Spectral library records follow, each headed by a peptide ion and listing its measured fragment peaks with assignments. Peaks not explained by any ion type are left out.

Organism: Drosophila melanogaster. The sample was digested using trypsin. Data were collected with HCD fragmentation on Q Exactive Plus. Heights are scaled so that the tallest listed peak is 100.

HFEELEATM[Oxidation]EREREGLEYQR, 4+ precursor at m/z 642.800
257.140:13 (a2+),
285.135:22 (b2+),
396.167:3 (b3-H2O+),
445.897:4 (y10+++),
466.242:2 (y3+),
543.220:3 (b4+),
595.285:11 (y4+),
626.801:86 (p-CH4SO++++),
627.052:100 (p-CH4SO++++ isotope),
638.298:11 (y15+++),
638.550:10 (p-NH3++++),
656.302:4 (b5+),
675.994:4 (y16+++),
676.328:5 (y16+++ isotope),
719.009:6 (y17+++),
762.022:45 (y18+++),
765.388:3 (y6+),
785.349:3 (b6+),
798.695:5 (b19+++),
811.045:45 (y19+++),
883.909:3 (y14-NH3++)
Confidence: almost certain, 99%

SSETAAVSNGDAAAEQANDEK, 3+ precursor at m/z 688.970
143.082:9 (internal AA),
147.076:7 (a2+),
147.113:7 (y1+),
172.071:5 (internal NG),
173.092:14 (internal TA),
175.071:17 (b2+),
201.087:11 (internal AE),
202.082:9 (internal SN),
217.081:6 (internal SE),
231.098:7 (internal ET),
240.098:8 (internal EQ-H2O),
244.129:9 (internal TAA),
258.108:10 (internal EQ),
258.145:16 (y2-H2O+),
276.156:22 (y2+),
286.104:21 (b3-H2O+),
287.099:6 (internal NGD),
304.114:9 (b3+),
329.146:7 (internal AEQ),
343.197:8 (internal TAAV),
373.174:8 (y3-H2O+),
374.131:21 (internal SNGD),
387.151:8 (b4-H2O+),
391.182:14 (y3+),
405.162:12 (b4+),
429.171:6 (internal QAND),
458.189:21 (b5-H2O+),
476.202:12 (b5+),
505.227:24 (y4+),
529.227:24 (b6-H2O+),
547.237:35 (b6+),
576.262:47 (y5+),
628.294:19 (b7-H2O+),
646.306:15 (b7+),
686.311:13 (y6-H2O+),
687.297:21 (y6-NH3+),
704.320:52 (y6+),
815.356:9 (y7-H2O+),
833.365:66 (y7+),
887.373:9 (b10-NH3+),
904.401:100 (b10+),
975.437:62 (y9+),
1046.473:35 (y10+),
1090.469:7 (b12+),
1161.505:14 (b13+),
1419.601:10 (y14+)
Confidence: almost certain, 99%

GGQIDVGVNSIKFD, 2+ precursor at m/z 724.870
101.071:60 (imm Q),
115.051:20 (b2+),
120.081:24 (imm F),
186.087:9 (internal GQ),
202.082:3 (internal NS),
215.114:8 (a3+),
229.119:3 (internal ID),
242.186:6 (internal IK),
243.109:100 (b3+),
276.171:15 (internal KF),
281.113:20 (y2+),
297.156:7 (internal NSI-H2O),
315.166:6 (internal NSI),
328.197:9 (a4+),
339.166:3 (b4-NH3+),
356.193:14 (b4+),
409.208:57 (y3+),
443.261:5 (internal NSIK),
453.213:3 (b5-H2O+),
454.193:4 (b5-NH3+),
471.220:13 (b5+),
522.292:7 (y4+),
542.295:6 (a6+),
552.278:4 (b6-H2O+),
553.260:3 (b6-NH3+),
570.288:16 (b6+),
609.327:11 (y5+),
627.311:3 (b7+),
658.846:4 (y12-H2O++),
706.339:3 (y6-NH3+),
708.364:3 (b8-H2O+),
822.437:4 (y7+),
862.436:3 (y8-NH3+),
879.457:47 (y8+),
960.511:7 (y9-H2O+),
978.524:25 (y9+),
1022.528:4 (b11-H2O+),
1040.534:5 (b11+),
1093.552:45 (y10+),
1206.640:19 (y11+)
Confidence: almost certain, 99%

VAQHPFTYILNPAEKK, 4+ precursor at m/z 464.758
129.102:38 (y1-H2O+),
130.086:13 (y1-NH3+),
136.076:69 (imm Y),
143.118:19 (a2+),
147.113:20 (y1+),
171.113:8 (b2+),
275.208:14 (y2+),
286.674:28 (y5++),
298.139:8 (internal PAE),
335.182:11 (y6-NH3++),
386.239:8 (y3-H2O+),
426.237:9 (internal PAEK),
460.499:12 (p-NH3++++),
460.749:12 (p-NH3++++ isotope),
475.288:13 (y4+),
509.239:9 (internal PFTY),
572.340:100 (y5+),
662.374:11 (y11++),
669.358:19 (y6-NH3+),
686.384:33 (y6+),
710.894:10 (y12++),
763.392:9 (b7-H2O+),
781.404:11 (b7+),
799.473:20 (y7+),
926.449:10 (b8-H2O+),
944.462:34 (b8+),
1057.543:8 (b9+),
1058.547:9 (b9+ isotope)
Confidence: almost certain, 99%

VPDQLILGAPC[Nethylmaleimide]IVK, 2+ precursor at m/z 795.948
129.103:60 (y1-H2O+),
130.086:19 (y1-NH3+),
147.113:41 (y1+),
169.134:25 (a2+),
197.129:22 (b2+),
226.119:15 (internal GAP),
242.150:12 (internal LGA),
246.182:21 (y2+),
312.155:19 (b3+),
341.146:61 (internal PDQ),
357.177:10 (internal DQL),
439.202:11 (internal PC[Nethylmaleimide]I),
440.215:24 (b4+),
454.230:52 (internal PDQL),
525.304:26 (a5+),
553.298:33 (b5+),
567.315:37 (internal PDQLI),
638.388:8 (a6+),
666.382:27 (b6+),
680.399:17 (internal PDQLIL),
684.376:52 (y5+),
746.419:18 (y13++),
755.413:14 (y6+),
779.471:8 (b7+),
812.434:99 (y7+),
907.526:22 (b9+),
925.518:100 (y8+),
1038.602:67 (y9+),
1151.686:28 (y10+),
1394.773:23 (y12+)
Confidence: almost certain, 99%